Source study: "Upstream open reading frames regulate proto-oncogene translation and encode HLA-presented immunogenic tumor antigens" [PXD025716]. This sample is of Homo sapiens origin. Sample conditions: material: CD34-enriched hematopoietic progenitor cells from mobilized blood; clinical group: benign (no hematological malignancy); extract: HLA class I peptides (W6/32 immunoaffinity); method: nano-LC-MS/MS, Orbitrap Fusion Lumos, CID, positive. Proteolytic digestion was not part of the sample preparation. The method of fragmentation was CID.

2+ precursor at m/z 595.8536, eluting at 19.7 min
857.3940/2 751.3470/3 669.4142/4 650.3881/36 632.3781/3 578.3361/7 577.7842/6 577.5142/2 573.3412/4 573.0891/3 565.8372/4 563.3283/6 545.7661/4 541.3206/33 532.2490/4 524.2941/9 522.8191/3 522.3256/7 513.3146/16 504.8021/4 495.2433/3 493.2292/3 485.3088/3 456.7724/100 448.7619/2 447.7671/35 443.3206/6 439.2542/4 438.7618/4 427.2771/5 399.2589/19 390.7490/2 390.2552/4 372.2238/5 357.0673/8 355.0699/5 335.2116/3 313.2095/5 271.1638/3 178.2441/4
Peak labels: y5 at 650.39; b2 +RR at 313.21; b4 +LD at 541.32; b4(2+) at 271.16; b5 +K at 669.41; b5(2+) at 335.21; b6(2+) +K at 399.26; b7(2+) +D at 456.77; b8(2+) +L at 513.31; y5-H2O at 632.38; b4-NH3 at 524.29; b6-H2O(2+) at 390.26; b6-NH3(2+) at 390.75; b7-H2O(2+) at 447.77; b8-NH3(2+) at 504.80; int DKK at 372.22; int LDKK at 485.31
Interpretation: RRLDKKDLF
How sure: 99%
Bond coverage: 6 of 8; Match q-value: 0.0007; Stretches of unproven order: L3-D4